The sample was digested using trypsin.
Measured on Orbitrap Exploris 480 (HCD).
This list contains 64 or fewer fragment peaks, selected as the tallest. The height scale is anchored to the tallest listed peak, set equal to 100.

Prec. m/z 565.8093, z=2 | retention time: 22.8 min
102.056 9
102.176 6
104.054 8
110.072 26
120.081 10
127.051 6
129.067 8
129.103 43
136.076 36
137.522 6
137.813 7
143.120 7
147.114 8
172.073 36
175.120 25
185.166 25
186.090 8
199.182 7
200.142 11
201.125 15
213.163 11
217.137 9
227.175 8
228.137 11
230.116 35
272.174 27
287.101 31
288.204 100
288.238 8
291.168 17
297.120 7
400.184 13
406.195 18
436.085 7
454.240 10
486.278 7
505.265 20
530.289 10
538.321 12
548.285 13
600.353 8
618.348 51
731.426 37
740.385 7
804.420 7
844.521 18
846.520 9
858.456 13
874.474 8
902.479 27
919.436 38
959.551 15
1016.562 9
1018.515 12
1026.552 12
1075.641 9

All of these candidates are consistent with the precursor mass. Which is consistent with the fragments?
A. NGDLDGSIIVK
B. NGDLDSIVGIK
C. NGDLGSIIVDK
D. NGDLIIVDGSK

D, NGDLIIVDGSK.

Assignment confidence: 99%
Fragment matches: y6 = 618.348, y1-H2O = 129.103, y7 = 731.426, b2 = 172.073, b3 = 287.101, y5 = 505.265, y4 = 406.195, y8 = 844.521, y3 = 291.168, y9 = 959.551, b4 = 400.184, y10 = 1016.562, y1 = 147.114